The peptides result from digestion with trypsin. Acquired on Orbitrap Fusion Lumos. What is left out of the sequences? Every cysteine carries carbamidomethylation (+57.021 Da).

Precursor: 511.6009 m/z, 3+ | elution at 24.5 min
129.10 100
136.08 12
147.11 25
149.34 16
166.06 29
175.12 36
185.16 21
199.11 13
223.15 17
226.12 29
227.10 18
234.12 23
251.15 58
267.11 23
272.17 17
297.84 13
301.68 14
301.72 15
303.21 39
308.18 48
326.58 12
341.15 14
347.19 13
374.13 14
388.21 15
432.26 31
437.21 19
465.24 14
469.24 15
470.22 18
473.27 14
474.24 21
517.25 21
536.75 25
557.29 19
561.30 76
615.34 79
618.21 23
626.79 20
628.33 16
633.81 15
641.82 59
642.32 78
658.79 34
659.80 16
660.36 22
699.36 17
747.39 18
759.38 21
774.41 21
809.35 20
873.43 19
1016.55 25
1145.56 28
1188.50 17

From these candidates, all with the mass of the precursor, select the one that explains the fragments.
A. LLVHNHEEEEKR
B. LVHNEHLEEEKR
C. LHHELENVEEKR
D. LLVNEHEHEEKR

Option C, LHHELENVEEKR. A count of matched b and y ions gives 4 for A, 4 for B, 15 for C and 4 for D.

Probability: 99%
Peaks accounted for: y10^2 13C (642.32), y4 (561.30), y10^2 (641.82), b2 (251.15), y2 (303.21), y1 (175.12), y3 (432.26), y9 (1145.56), y8 (1016.55), y5 (660.36), b4 (517.25), y6 (774.41), b6 (759.38), b7^2 (437.21), b7 (873.43), a2 (223.15), b3 (388.21)